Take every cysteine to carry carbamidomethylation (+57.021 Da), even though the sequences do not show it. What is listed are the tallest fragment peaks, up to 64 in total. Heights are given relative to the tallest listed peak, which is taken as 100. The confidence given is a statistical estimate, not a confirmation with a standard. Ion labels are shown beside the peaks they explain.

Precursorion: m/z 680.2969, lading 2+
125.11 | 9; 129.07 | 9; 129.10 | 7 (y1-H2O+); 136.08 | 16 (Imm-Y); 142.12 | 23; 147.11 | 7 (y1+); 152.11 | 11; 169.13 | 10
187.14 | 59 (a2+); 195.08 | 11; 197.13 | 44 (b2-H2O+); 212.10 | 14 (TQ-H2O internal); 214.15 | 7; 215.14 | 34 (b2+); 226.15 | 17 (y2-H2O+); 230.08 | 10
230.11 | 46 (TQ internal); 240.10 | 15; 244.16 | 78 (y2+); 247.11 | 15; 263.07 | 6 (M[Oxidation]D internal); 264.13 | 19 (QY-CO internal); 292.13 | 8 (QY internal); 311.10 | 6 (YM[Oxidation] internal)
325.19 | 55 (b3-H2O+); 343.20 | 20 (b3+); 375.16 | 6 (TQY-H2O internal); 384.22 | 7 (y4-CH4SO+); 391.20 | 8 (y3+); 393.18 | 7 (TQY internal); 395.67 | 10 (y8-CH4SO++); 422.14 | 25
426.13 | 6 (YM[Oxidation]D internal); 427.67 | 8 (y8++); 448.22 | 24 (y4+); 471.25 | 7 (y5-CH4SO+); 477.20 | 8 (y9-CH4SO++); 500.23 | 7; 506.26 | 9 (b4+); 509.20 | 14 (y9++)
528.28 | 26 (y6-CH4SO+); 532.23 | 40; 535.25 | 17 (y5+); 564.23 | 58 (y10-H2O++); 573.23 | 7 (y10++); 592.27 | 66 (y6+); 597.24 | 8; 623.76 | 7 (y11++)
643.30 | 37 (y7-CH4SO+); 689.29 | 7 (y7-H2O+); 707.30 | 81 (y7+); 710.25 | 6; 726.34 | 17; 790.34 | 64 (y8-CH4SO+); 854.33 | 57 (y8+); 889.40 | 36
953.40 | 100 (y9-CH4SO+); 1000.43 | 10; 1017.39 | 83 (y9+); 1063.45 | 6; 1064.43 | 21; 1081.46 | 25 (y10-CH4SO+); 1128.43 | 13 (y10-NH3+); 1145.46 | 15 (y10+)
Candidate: LTQYM[Oxidation]DGSGM[Oxidation]PK [very high, 99%]
Elemental formula: C56H90N14O21S2 | Intensity explained: 80% | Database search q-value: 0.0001 | Protein match: Calcium/calmodulin-dependent protein kinase type II subunit delta (CAMK2D, Q13557) | Position in protein: 434-445 | Taxon: Homo sapiens | Observed mass: 1358.579 Da

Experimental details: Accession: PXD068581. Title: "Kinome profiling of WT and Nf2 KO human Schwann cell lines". Sample source (organism): Homo sapiens. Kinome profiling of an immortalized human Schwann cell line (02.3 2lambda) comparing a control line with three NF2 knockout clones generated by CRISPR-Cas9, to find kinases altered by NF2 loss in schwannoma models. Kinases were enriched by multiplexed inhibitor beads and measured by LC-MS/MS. The sample: strain: hTERT ipn02.3 2lambda Schwann cell line; material: cultured Schwann cells; genotype: NF2 knockout; clone: NF2 knockout clone 3; medium: DMEM with 10% fetal bovine serum; extract: multiplexed kinase inhibitor bead (MIB) enrichment. The protein sample was treated with trypsin for digestion. Tandem mass spectra were obtained on Q Exactive HF by means of HCD fragmentation.